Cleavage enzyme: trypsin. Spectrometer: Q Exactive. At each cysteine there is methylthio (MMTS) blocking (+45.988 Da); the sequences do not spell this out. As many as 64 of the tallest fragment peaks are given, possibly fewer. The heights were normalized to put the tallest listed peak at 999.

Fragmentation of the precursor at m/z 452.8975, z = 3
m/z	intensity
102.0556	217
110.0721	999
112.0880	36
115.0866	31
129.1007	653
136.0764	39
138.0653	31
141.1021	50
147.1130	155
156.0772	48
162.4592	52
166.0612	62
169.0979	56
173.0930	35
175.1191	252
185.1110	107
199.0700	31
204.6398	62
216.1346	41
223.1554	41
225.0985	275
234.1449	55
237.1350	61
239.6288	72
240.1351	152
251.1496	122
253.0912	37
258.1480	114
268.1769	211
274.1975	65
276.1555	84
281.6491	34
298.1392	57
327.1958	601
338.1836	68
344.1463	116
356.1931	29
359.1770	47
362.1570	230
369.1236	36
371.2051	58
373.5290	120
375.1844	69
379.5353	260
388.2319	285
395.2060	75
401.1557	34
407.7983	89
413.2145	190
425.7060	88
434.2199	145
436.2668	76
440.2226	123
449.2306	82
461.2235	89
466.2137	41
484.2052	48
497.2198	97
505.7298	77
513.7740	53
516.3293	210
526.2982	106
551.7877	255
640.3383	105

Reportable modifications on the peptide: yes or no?
The answer is no.

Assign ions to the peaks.
- imm E, 102.06
- imm H, 110.07
- y1-H2O, 129.10
- y1, 147.11
- b2, 225.10
- y2-H2O, 258.15
- y2, 276.16
- b3-H2O, 344.15
- internal-VQQ, 356.19
- b6 2+, 359.18
- b3, 362.16
- y3-H2O, 395.21
- y3, 413.21
- y7-NH3 2+, 440.22
- b4, 461.22
- y4, 526.30
- y5, 640.34

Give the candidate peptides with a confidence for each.
SHHVQQNIHEK (prob. 99%)

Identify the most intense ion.
m/z 110.0721 is identified as imm H, representing the immonium ion of histidine.